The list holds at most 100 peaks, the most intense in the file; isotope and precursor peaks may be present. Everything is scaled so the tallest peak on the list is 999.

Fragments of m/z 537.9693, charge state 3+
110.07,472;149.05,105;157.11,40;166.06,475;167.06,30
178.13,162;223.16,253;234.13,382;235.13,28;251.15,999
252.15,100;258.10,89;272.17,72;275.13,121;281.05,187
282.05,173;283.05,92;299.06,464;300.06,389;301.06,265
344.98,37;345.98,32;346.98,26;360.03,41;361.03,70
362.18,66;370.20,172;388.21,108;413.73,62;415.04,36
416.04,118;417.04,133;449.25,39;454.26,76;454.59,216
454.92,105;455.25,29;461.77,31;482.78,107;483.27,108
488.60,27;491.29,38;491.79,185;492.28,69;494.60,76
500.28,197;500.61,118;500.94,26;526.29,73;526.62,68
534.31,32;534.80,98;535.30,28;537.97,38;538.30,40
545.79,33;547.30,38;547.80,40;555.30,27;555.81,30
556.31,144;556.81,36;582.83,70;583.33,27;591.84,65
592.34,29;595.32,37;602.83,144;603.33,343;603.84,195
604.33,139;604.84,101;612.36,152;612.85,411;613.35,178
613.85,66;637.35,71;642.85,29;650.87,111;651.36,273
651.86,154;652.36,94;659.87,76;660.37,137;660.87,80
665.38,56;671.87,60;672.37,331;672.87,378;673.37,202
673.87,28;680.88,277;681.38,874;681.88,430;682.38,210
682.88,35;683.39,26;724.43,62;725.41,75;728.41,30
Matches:
1. IHHLETRPAQ[Deamidated]RPR	98%
PTMs: deamidation on Q10
Elemental formula: C69H114N26O19
Calculated mass: 1610.8754 Da
Bond coverage: 7 of 12
From protein: Tyrosine 3-monooxygenase (TH, P07101)
Protein positions: 141-153
Organism: Homo sapiens
Measured neutral mass: 1610.886 Da
Order not shown by the fragments: T6-R7, P8-R11, P12-R13
Matched peaks: 110.07 Imm-H | 157.11 y1-H2O | 223.16 a2 | 251.15 b2 | 252.15 b2 isotope | 272.17 y2 | 275.13 internal HH | 370.20 b3-H2O | 388.21 b3 | 454.59 y11+++ | 454.92 y11+++ isotope | 455.25 y11+++ 2nd isotope | 482.78 y8-H2O++ | 483.27 y8-NH3++ | 491.79 y8++ | 500.28 y12+++ | 500.61 y12+++ isotope | 500.94 y12+++ 2nd isotope | 537.97 prec+++ | 538.30 prec+++ isotope | 547.30 y9-H2O++ | 547.80 y9-NH3++ | 556.31 y9++ | 556.81 y9++ isotope | 612.85 y10++ | 613.35 y10++ isotope | 613.85 y10++ 2nd isotope | 672.37 y11-H2O++ | 672.87 y11-NH3++ | 673.37 y11-NH3++ isotope | 673.87 y11-NH3++ 2nd isotope | 681.38 y11++ | 681.88 y11++ isotope | 682.38 y11++ 2nd isotope | 725.41 y6

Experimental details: Biological source: Homo sapiens. Digestion: trypsin. Fragmentation method: HCD.